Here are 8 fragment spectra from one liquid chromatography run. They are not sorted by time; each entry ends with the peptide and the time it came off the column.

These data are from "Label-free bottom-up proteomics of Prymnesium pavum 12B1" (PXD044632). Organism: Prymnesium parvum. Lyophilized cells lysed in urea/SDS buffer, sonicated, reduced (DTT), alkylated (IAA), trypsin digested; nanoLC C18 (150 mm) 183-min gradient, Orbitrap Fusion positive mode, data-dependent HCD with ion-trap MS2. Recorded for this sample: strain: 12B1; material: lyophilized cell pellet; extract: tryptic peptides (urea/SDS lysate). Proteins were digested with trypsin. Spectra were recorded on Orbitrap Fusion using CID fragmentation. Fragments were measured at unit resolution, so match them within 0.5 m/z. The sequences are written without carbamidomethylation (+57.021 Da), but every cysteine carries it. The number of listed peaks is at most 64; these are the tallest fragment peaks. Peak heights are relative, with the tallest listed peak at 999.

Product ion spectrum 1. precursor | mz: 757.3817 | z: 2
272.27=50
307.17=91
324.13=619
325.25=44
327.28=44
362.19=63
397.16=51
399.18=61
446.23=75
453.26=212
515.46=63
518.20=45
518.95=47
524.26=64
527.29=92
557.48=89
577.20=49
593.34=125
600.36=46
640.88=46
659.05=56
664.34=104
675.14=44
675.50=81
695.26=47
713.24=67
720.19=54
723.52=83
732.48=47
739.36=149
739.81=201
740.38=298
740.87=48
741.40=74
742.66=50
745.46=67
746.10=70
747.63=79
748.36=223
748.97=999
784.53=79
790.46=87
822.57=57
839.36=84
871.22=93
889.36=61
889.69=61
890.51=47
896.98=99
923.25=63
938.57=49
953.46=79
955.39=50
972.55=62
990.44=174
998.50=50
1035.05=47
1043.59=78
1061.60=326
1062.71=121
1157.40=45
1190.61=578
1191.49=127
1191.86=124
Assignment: WHEATVDSLISGAK [0.99]
Annotated peaks: [(362.19, "y4"), (675.50, "y7"), (790.46, "y8"), (990.44, "y10"), (1061.60, "y11"), (1190.61, "y12"), (664.34, "y13²⁺"), (324.13, "b2"), (453.26, "b3"), (524.26, "b4"), (839.36, "b7"), (972.55, "y10-H2O"), (1043.59, "y11-H2O"), (307.17, "b2-NH3"), (748.36, "p-H2O²⁺"), (1062.71, "y11 iso1"), (1191.49, "y12 iso1")]
Recorded at 76.2 min

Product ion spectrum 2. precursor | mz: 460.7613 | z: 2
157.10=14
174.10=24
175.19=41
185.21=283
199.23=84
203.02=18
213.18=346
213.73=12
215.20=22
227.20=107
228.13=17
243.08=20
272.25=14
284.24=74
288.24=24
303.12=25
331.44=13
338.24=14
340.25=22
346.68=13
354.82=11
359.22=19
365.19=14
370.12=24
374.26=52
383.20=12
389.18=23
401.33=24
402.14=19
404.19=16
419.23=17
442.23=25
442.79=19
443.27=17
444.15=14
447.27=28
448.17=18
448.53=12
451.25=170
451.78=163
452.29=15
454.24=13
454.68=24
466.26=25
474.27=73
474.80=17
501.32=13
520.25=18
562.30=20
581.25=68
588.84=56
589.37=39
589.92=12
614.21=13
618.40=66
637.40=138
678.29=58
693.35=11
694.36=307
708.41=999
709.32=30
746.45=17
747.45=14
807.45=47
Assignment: LVAYDLAR [0.99]
Annotated peaks: [(175.19, "y1"), (474.27, "y4"), (637.40, "y5"), (708.41, "y6"), (807.45, "y7"), (213.18, "b2"), (284.24, "b3"), (447.27, "b4"), (185.21, "a2"), (451.78, "p-H2O²⁺"), (709.32, "y6 iso1")]
Recorded at 58.7 min

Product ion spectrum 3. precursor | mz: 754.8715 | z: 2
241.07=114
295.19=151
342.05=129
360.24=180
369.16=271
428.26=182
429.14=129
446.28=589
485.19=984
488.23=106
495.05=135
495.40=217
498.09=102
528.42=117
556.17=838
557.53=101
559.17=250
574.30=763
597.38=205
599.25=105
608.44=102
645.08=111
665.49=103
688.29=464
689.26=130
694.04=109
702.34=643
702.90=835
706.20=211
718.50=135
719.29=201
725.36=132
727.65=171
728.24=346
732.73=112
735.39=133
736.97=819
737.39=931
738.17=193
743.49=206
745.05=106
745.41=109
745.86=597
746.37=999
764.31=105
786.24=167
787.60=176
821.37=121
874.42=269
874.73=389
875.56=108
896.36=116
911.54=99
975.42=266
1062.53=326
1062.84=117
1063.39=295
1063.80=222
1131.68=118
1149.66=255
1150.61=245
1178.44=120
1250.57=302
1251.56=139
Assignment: NGSTSSTSVELDLAK [0.99]
Annotated peaks: [(446.28, "y4"), (559.17, "y5"), (688.29, "y6"), (874.42, "y8"), (975.42, "y9"), (488.23, "y9²⁺"), (1062.53, "y10"), (1149.66, "y11"), (1250.57, "y12"), (821.37, "b9"), (1178.44, "b12"), (241.07, "b3-H2O"), (342.05, "b4-H2O"), (745.86, "p-H2O²⁺"), (689.26, "y6 iso1"), (1251.56, "y12 iso1")]
Recorded at 59.7 min

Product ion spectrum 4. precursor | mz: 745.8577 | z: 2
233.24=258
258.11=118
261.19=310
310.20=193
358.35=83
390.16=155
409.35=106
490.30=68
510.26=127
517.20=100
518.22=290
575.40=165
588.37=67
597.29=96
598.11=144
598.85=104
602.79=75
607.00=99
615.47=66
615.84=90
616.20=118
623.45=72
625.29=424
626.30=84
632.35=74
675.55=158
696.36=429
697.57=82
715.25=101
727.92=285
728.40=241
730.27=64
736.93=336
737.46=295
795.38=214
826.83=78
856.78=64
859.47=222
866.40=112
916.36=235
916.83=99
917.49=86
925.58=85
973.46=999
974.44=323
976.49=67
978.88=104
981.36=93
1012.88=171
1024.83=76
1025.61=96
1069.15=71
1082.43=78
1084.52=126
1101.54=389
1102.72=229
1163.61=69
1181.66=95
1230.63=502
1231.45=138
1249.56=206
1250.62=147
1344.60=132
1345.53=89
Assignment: FLEQGGYADTVYK [0.99]
Annotated peaks: [(310.20, "y2"), (409.35, "y3"), (510.26, "y4"), (625.29, "y5"), (696.36, "y6"), (859.47, "y7"), (916.36, "y8"), (973.46, "y9"), (1101.54, "y10"), (1230.63, "y11"), (615.84, "y11²⁺"), (261.19, "b2"), (390.16, "b3"), (518.22, "b4"), (575.40, "b5"), (632.35, "b6"), (795.38, "b7"), (866.40, "b8"), (981.36, "b9"), (1082.43, "b10"), (1181.66, "b11"), (1344.60, "b12"), (1084.52, "y10-NH3"), (1163.61, "b11-H2O"), (233.24, "a2"), (490.30, "a4"), (736.93, "p-H2O²⁺"), (626.30, "y5 iso1"), (974.44, "y9 iso1"), (1102.72, "y10 iso1"), (1231.45, "y11 iso1"), (1345.53, "b12 iso1")]
Recorded at 71.3 min

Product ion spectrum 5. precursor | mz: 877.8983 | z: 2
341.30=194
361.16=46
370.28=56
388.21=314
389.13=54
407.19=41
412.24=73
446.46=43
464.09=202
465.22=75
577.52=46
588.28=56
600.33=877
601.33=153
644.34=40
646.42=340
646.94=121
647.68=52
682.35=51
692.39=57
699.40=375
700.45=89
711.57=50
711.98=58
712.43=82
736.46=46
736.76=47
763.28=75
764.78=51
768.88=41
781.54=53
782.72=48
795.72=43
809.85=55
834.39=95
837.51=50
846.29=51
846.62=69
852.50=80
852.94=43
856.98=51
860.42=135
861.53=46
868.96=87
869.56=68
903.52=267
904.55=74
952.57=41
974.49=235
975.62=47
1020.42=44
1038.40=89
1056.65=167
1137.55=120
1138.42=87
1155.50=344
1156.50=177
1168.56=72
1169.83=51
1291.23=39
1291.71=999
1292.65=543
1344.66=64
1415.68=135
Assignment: MGSGMPGYAGFVPAQER [0.99]
Annotated peaks: [(600.33, "y5"), (699.40, "y6"), (903.52, "y8"), (974.49, "y9"), (1137.55, "y10"), (1291.71, "y12"), (646.42, "y12²⁺"), (711.98, "y13²⁺"), (464.09, "b5"), (852.50, "b9"), (1155.50, "b12"), (682.35, "y6-NH3"), (763.28, "b8-H2O"), (834.39, "b9-H2O"), (1038.40, "b11-H2O"), (868.96, "p-H2O²⁺"), (465.22, "b5 iso1"), (601.33, "y5 iso1"), (700.45, "y6 iso1"), (904.55, "y8 iso1"), (975.62, "y9 iso1"), (1138.42, "y10 iso1"), (1156.50, "b12 iso1"), (1292.65, "y12 iso1")]
Recorded at 83.0 min

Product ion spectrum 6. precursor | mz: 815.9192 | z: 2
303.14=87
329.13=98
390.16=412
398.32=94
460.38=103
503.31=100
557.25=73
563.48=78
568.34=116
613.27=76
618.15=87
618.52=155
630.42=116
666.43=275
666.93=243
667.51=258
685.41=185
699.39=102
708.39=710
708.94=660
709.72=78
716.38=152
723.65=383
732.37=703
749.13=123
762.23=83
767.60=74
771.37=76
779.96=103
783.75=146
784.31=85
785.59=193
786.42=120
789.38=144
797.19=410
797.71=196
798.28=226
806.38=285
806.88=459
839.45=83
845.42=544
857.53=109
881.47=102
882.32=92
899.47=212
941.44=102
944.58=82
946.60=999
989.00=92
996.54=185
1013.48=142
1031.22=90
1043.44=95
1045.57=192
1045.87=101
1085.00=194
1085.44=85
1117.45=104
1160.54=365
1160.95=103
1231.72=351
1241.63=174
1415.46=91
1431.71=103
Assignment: AQSLADVTLNDISQR [0.99]
Annotated peaks: [(303.14, "y2"), (390.16, "y3"), (503.31, "y4"), (732.37, "y6"), (845.42, "y7"), (946.60, "y8"), (1045.57, "y9"), (1160.54, "y10"), (1231.72, "y11"), (1431.71, "y13"), (716.38, "y13²⁺"), (685.41, "b7"), (899.47, "b9"), (1013.48, "b10"), (1241.63, "b12"), (771.37, "y14-H2O²⁺"), (568.34, "b6-H2O"), (881.47, "b9-H2O"), (996.54, "b10-NH3"), (806.88, "p-H2O²⁺")]
Recorded at 86.8 min

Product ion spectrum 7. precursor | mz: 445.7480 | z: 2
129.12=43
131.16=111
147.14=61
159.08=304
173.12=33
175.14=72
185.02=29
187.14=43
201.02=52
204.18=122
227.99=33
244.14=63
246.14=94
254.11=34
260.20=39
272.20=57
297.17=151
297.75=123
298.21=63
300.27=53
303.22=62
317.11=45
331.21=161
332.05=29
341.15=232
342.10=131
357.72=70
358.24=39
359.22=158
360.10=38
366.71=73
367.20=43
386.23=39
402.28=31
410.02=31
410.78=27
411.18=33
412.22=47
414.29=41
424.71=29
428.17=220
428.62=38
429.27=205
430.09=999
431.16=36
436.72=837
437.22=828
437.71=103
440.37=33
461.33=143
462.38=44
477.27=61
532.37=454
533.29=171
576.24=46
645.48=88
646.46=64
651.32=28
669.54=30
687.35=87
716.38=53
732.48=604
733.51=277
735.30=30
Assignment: SASIASAVGK [0.99]
Annotated peaks: [(147.14, "y1"), (204.18, "y2"), (303.22, "y3"), (461.33, "y5"), (532.37, "y6"), (645.48, "y7"), (732.48, "y8"), (159.08, "b2"), (246.14, "b3"), (359.22, "b4"), (687.35, "b8"), (129.12, "y1-H2O"), (187.14, "y2-NH3"), (341.15, "b4-H2O"), (412.22, "b5-H2O"), (131.16, "a2"), (331.21, "a4"), (716.38, "a9"), (436.72, "p-H2O²⁺"), (360.10, "b4 iso1"), (462.38, "y5 iso1"), (533.29, "y6 iso1"), (733.51, "y8 iso1")]
Recorded at 30.4 min

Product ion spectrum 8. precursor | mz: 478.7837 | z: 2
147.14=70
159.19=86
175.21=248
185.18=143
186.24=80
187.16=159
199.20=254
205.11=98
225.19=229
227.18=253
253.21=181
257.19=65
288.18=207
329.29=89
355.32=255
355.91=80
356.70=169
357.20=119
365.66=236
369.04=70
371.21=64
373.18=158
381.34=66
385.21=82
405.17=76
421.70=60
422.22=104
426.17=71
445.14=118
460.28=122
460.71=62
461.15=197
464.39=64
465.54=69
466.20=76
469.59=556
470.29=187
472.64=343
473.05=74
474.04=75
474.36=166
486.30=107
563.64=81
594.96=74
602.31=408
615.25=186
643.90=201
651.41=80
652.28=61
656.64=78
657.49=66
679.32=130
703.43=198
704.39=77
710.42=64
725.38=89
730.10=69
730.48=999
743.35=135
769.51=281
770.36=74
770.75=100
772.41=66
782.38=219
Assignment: LLQQWLR [0.99]
Annotated peaks: [(175.21, "y1"), (288.18, "y2"), (474.36, "y3"), (602.31, "y4"), (730.48, "y5"), (227.18, "b2"), (355.32, "b3"), (782.38, "b6"), (651.41, "b5-H2O"), (199.20, "a2"), (469.59, "p-H2O²⁺"), (159.19, "imm W")]
Recorded at 80.4 min